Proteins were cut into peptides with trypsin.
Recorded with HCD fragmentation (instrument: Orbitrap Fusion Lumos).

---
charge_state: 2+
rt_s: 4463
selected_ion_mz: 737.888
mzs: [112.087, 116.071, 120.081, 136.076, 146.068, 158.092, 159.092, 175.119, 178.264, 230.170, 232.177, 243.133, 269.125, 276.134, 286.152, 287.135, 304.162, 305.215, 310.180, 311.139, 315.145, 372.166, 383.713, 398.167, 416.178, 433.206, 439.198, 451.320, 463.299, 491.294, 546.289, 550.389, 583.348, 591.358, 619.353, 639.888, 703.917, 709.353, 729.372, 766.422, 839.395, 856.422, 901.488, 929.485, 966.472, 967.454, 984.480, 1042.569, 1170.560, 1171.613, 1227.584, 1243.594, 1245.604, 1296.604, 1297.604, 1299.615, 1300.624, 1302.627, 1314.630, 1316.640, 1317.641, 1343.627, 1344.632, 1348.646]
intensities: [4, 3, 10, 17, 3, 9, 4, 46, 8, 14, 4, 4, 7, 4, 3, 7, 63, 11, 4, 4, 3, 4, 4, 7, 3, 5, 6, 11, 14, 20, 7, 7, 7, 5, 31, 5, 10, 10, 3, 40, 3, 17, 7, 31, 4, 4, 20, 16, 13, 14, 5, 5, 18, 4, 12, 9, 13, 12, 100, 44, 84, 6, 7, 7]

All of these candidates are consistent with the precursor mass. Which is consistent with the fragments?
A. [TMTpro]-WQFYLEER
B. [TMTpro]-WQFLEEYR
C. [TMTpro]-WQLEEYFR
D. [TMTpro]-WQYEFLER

The peptide is [TMTpro]-WQFYLEER (A).

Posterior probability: 99%
Annotation:
m/z 112.09: immonium R-NH3
m/z 120.08: immonium F
m/z 136.08: immonium Y
m/z 158.09: y1-NH3
m/z 159.09: immonium W
m/z 175.12: y1
m/z 243.13: int LE
m/z 276.13: int QF
m/z 286.15: y2-H2O
m/z 287.14: y2-NH3
m/z 304.16: y2
m/z 305.22: tag ion
m/z 311.14: int FY
m/z 416.18: y3-NH3
m/z 433.21: y3
m/z 439.20: int QFY
m/z 463.30: a1
m/z 491.29: b1
m/z 546.29: y4
m/z 591.36: a2
m/z 619.35: b2
m/z 709.35: y5
m/z 729.37: p-NH3++
m/z 766.42: b3
m/z 839.40: y6-NH3
m/z 856.42: y6
m/z 901.49: a4
m/z 929.49: b4
m/z 966.47: y7-H2O
m/z 967.45: y7-NH3
m/z 984.48: y7
m/z 1042.57: b5
m/z 1171.61: b6